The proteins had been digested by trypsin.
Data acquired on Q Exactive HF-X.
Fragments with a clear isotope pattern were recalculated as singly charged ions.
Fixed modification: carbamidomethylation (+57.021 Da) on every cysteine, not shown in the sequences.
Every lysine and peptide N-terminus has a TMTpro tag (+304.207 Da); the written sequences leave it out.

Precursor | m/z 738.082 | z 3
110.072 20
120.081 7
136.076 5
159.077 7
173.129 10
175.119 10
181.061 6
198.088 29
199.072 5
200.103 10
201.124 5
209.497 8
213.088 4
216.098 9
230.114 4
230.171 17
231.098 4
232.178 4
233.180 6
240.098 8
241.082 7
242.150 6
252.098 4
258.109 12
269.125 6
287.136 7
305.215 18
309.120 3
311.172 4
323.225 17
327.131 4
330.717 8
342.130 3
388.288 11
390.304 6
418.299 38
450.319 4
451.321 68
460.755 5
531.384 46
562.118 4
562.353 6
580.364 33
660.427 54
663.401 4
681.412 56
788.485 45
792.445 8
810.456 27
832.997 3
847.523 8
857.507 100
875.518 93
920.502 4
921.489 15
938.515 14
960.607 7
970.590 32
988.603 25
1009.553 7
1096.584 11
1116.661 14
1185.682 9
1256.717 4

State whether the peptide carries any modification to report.
Modifications to report: none.

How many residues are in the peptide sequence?
The peptide has 14 residues.

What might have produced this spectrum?
- LLEQSIQSAQETEK 99%

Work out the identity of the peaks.
451.321 y1; 580.364 y2; 681.412 y3; 810.456 y4; 938.515 y5; 1009.553 y6; 1096.584 y7; 418.299 b1; 531.384 b2; 660.427 b3; 788.485 b4; 875.518 b5; 988.603 b6; 1116.661 b7; 562.353 y2-H2O; 663.401 y3-H2O; 792.445 y4-H2O; 920.502 y5-H2O; 921.489 y5-NH3; 460.755 y5-H2O^2; 857.507 b5-H2O; 970.590 b6-H2O; 1185.682 b8-H2O; 1256.717 b9-H2O; 390.304 a1; 847.523 a5; 960.607 a6; 159.077 int(SA); 173.129 int(SI-CO); 198.088 int(QS-H2O); 200.103 int(AQ); 201.124 int(SI); 213.088 int(ET-H2O); 216.098 int(QS); 230.114 int(EQ-CO); 231.098 int(ET); 240.098 int(EQ-H2O); 242.150 int(IQ); 258.109 int(EQ); 269.125 int(QSA-H2O); 287.136 int(QSA); 305.215 intact tag

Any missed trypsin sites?
Missed sites: 0.

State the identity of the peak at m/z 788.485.
The peak at m/z 788.485 is the ion b4, which here means the first 4 residues (LLEQ), charge 1+.

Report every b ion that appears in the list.
b1, b2, b3, b4, b5, b6 and b7.

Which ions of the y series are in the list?
y1, y2, y3, y4, y5, y6 and y7.